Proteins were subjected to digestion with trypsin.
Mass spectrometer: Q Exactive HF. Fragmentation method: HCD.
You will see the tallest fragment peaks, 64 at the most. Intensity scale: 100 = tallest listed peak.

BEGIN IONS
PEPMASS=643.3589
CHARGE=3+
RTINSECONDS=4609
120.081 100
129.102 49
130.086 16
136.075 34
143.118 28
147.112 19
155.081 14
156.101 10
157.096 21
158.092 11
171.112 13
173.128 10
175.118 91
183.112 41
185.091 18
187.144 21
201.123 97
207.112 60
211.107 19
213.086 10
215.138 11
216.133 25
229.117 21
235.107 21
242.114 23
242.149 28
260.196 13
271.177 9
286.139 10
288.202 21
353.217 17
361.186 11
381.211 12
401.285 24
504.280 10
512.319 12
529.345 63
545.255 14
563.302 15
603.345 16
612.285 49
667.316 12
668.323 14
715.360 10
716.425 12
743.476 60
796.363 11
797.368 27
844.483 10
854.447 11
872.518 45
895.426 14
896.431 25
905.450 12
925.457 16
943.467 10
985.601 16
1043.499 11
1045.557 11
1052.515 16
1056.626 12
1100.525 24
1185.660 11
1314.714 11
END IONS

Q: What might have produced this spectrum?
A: EVGISKEEALETLQILR
Confidence: confident
Not ruled out: n/a

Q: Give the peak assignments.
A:
y1 175.118
y2 288.202
y3 401.285
y4 529.345
y6 743.476
y7 872.518
y8 985.601
y11 1314.714
b2 229.117
b3 286.139
b9 943.467
y1-NH3 158.092
y2-NH3 271.177
y4-NH3 512.319
b2-H2O 211.107
b4-H2O 381.211
b9-H2O 925.457
a2 201.123

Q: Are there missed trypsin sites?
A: The missed-cleavage count is 1, with no cut after K6.

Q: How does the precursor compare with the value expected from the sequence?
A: Computed m/z 643.3615, giving -4.0 ppm error.

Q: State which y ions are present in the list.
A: y1, y2, y3, y4, y6, y7, y8 and y11.